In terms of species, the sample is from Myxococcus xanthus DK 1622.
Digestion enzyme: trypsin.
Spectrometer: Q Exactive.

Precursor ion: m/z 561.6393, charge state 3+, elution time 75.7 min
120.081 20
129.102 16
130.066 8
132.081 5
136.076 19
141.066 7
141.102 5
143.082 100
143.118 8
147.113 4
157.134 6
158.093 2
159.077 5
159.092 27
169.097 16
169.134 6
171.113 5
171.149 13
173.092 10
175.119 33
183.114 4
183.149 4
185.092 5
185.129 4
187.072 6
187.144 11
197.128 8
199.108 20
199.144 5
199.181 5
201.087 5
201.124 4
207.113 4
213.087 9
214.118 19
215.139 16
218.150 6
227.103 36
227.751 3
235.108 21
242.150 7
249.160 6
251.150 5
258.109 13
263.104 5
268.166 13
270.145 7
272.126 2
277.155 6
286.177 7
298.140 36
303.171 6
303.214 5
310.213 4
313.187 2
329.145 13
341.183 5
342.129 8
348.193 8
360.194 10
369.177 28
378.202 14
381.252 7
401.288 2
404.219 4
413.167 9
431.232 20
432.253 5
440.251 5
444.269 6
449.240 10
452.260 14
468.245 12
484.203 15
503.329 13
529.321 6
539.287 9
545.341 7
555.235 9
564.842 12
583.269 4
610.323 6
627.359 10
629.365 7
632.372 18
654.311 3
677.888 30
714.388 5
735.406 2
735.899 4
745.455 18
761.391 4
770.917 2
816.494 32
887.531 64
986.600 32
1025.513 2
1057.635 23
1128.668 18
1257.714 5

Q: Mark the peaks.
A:
| m/z | ion |
|---|---|
| 175.119 | y1 |
| 303.214 | y2 |
| 503.329 | y4 |
| 632.372 | y5 |
| 745.455 | y6 |
| 816.494 | y7 |
| 887.531 | y8 |
| 444.269 | y8++ |
| 986.600 | y9 |
| 1057.635 | y10 |
| 529.321 | y10++ |
| 1128.668 | y11 |
| 564.842 | y11++ |
| 1257.714 | y12 |
| 629.365 | y12++ |
| 677.888 | y13++ |
| 735.406 | y14++ |
| 770.917 | y15++ |
| 143.082 | b2 |
| 214.118 | b3 |
| 329.145 | b4 |
| 158.093 | y1-NH3 |
| 143.118 | int AV-CO |
| 157.134 | int AL-CO |
| 159.077 | int AD-CO |
| 171.113 | int AV |
| 173.092 | int EA-CO |
| 183.114 | int SL-H2O |
| 185.092 | int DP-CO |
| 185.129 | int AL |
| 187.072 | int AD |
| 199.108 | int PE-CO |
| 201.087 | int EA |
| 201.124 | int SL |
| 213.087 | int DP |
| 227.103 | int PE |
| 242.150 | int AAV |
| 258.109 | int AAD |
| 272.126 | int EAA |
| 298.140 | int PEA |
| 313.187 | int AAVA |
| 342.129 | int DPE |
| 369.177 | int PEAA |
| 413.167 | int ADPE |
| 468.245 | int PEAAV |

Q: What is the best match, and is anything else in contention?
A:
1. AAADPEAAVAALESLKR (confident)

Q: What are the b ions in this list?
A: b2, b3 and b4.